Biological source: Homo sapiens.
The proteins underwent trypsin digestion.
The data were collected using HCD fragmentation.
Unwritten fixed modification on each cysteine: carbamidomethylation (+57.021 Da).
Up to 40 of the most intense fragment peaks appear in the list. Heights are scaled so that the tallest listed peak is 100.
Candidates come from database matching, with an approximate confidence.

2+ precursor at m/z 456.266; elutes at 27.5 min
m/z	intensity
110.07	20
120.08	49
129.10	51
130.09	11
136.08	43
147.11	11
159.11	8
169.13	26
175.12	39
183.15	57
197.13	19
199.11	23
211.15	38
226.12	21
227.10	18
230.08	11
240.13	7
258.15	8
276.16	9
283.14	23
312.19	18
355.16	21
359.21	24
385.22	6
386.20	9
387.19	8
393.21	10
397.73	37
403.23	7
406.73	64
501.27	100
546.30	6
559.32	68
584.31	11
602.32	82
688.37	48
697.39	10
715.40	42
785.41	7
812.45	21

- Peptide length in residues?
  It has 8 residues.

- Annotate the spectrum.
  147.11  y1
276.16  y2
501.27  y4
602.32  y5
715.40  y6
812.45  y7
406.73  y7(2+)
197.13  b2
129.10  y1-H2O
130.09  y1-NH3
258.15  y2-H2O
386.20  y3-H2O
387.19  y3-NH3
584.31  y5-H2O
697.39  y6-H2O
397.73  y7-H2O(2+)
169.13  a2
183.15  internal-PL-CO
199.11  internal-TP
211.15  internal-PL
226.12  internal-PQ
312.19  internal-PLT
355.16  internal-PQE

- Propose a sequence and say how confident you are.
    VPLTPQEK (confident)

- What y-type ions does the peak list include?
  y1, y2, y4, y5, y6 and y7.

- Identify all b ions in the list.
  b2.